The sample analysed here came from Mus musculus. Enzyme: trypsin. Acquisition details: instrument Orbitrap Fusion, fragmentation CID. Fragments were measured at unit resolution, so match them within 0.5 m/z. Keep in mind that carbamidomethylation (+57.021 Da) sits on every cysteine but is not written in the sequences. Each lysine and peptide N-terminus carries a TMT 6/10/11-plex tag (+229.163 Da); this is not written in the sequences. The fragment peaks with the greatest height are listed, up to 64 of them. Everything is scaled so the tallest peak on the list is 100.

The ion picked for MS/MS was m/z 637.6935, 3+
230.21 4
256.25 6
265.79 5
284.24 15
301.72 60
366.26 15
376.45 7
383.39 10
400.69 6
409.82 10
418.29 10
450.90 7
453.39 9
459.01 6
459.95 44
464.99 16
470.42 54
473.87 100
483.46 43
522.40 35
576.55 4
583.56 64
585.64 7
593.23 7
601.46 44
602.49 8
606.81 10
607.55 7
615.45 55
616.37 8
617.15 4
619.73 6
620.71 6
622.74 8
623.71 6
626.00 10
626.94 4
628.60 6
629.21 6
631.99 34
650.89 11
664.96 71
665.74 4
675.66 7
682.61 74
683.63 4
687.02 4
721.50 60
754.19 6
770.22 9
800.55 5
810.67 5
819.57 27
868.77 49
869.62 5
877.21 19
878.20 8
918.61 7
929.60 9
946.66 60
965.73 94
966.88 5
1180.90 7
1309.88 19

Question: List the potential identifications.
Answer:
#1 RTDESQPWVLPVVR 99%

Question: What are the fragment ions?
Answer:
ion	m/z
y2-H2O	256.25
b3++	301.72
b4++	366.26
b5++	409.82
y4-NH3	453.39
b6-H2O++	464.99
y4	470.42
b6++	473.87
y8++	483.46
b7++	522.40
y5	583.56
b3	602.49
b8++	615.45
precursor-H2O+++	631.99
b9++	664.96
y6	682.61
y6 13C	683.63
b10++	721.50
b11++	770.22
b5-H2O	800.55
b12-H2O++	810.67
b12++	819.57
y7	868.77
y7 13C	869.62
a6	918.61
b6-NH3	929.60
b6	946.66
y8	965.73
y8 13C	966.88
y10	1180.90
y11	1309.88

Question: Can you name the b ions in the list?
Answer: b3, b4, b5, b6, b7, b8, b9, b10, b11 and b12.

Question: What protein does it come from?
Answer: Aspartate aminotransferase, cytoplasmic (Got1, P05201), residues 42 to 55.